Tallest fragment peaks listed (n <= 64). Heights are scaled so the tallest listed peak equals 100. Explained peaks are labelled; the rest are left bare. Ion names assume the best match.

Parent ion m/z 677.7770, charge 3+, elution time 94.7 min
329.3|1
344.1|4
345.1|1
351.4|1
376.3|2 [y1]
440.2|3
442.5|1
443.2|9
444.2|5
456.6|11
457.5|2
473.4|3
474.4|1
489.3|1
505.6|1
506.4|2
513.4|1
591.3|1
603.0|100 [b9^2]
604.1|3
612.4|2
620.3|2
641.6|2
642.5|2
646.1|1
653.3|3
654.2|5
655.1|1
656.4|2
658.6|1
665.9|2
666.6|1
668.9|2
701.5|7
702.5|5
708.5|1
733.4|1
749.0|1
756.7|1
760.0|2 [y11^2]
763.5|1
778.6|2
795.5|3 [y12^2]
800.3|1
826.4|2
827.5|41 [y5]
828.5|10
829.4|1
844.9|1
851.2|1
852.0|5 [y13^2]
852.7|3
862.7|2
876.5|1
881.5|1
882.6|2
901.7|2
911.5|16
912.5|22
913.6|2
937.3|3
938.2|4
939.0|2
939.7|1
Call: [TMT6plex]-VIAPLRLPDPQILK[TMT6plex]
Reliability: near certain
Mods: a TMT 6/10/11-plex tag on the N-terminus and a TMT 6/10/11-plex tag on K14
Share of listed intensity explained: 47%
Stretches of unproven order: P4-D9, P10-L13

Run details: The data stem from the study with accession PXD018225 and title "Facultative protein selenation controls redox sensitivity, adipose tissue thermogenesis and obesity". Source species: Mus musculus. Digestion was done with trypsin. Instrument and fragmentation method: LTQ Orbitrap Velos, CID. Fragment m/z values are accurate only to about 0.5.